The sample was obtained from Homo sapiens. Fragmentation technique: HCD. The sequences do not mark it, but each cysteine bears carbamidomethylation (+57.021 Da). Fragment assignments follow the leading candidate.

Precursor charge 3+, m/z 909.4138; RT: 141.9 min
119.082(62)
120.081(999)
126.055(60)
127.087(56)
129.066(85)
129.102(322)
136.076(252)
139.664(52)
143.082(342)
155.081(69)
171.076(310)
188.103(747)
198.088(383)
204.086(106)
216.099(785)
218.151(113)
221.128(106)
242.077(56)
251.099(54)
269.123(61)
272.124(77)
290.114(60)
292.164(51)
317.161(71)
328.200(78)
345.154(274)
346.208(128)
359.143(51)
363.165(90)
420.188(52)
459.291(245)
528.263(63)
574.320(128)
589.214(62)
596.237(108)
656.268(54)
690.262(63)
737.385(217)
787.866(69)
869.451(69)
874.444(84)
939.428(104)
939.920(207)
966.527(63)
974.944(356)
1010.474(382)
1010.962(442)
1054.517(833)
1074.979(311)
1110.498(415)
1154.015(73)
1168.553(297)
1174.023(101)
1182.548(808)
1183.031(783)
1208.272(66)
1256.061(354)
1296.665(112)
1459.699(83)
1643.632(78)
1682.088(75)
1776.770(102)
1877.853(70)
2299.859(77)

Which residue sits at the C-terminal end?
It is lysine (K).

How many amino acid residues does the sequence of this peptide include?
Its length is 25 residues.

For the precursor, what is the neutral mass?
2725.220 Da, where the mass equals 3 times (m/z − 1.00728).

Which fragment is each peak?
imm(F)	120.081
int. PG-CO	127.087
y1-H2O	129.102
imm(Y)	136.076
int. AA	143.082
int. PG	155.081
a2	188.103
b2-H2O	198.088
b2	216.099
y2	218.151
int. NPG	269.123
int. AEA	272.124
int. YK	292.164
b3-H2O	345.154
y3	346.208
b3	363.165
b4	420.188
y4	459.291
y5	574.320
int. PGYYD	596.237
b7-NH3	690.262
y6	737.385
y13^2	787.866
y16^2	939.428
y17^2	974.944
y18^2	1010.474
y9	1054.517
y19^2	1074.979
y20^2	1110.498
y21^2	1154.015
y10	1168.553
y22-NH3^2	1174.023
y22^2	1182.548
y23^2	1256.061
y11	1296.665
y12	1459.699
y16	1877.853

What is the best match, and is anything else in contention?
NTFGSAEAATSDDYKNPGYYDIQAK
P(correct): 0.99

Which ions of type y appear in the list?
y2, y3, y4, y5, y6, y9, y10, y11, y12, y13, y16, y17, y18, y19, y20, y21, y22 and y23.

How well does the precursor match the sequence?
Error +1.9 ppm vs. calculated m/z 909.4121.

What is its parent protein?
Intelectin-1 (ITLN1, Q8WWA0), residues 121 to 145 (other genes whose proteins hold it: 1).

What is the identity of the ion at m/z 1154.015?
The ion y21^2 gives the peak at m/z 1154.015; it corresponds to the last 21 residues (SAEAATSDDYKNPGYYDIQAK), charge 2+.